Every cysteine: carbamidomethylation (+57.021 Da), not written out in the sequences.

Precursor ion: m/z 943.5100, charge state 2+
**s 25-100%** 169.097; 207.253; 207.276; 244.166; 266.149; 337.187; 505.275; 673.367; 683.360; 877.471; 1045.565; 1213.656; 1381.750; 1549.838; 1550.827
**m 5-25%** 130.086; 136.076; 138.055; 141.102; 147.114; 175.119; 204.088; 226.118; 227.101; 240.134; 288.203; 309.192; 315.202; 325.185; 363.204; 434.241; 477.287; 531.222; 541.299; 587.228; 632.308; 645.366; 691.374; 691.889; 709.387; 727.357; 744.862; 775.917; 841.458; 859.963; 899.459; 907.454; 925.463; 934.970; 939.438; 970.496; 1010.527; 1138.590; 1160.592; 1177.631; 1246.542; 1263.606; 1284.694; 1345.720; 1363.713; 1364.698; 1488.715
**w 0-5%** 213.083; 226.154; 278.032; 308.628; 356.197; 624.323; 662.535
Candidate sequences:
1. PAPAPAPAPAPAPAPAPEAPK (99%)
Modified residues: none; Formula: C88H136N22O24; Species: Homo sapiens; Residues whose order the peaks leave open: P1-A2, P9-A10, P11-A12, P13-A14, P15-A16, P17-E18
Peak annotations:
| m/z | ion |
|---|---|
| 147.114 | y1 |
| 244.166 | y2 |
| 315.202 | y3 |
| 541.299 | y5 |
| 709.387 | y7 |
| 877.471 | y9 |
| 1045.565 | y11 |
| 1213.656 | y13 |
| 1284.694 | y14 |
| 1381.750 | y15 |
| 691.374 | y15^2 |
| 1549.838 | y17 |
| 169.097 | b2 |
| 266.149 | b3 |
| 337.187 | b4 |
| 434.241 | b5 |
| 505.275 | b6 |
| 673.367 | b8 |
| 841.458 | b10 |
| 1177.631 | b14 |
| 1345.720 | b16 |
| 130.086 | y1-NH3 |
| 226.154 | y2-H2O |
| 141.102 | a2 |
| 309.192 | a4 |
| 227.101 | int PE |
| 240.134 | int APA |

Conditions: The specimen is from Homo sapiens. Sample conditions: strain: OVISE; material: cultured cells; genotype: ARID1A mutant with tet-inducible wild-type ARID1A; treatment: doxycycline (ARID1A induction); dose: 1 µg/ml; time: 96 h; medium: RPMI 1640 with 10% fetal calf serum. Protein digestion was performed with trypsin. Method used for fragmentation: HCD.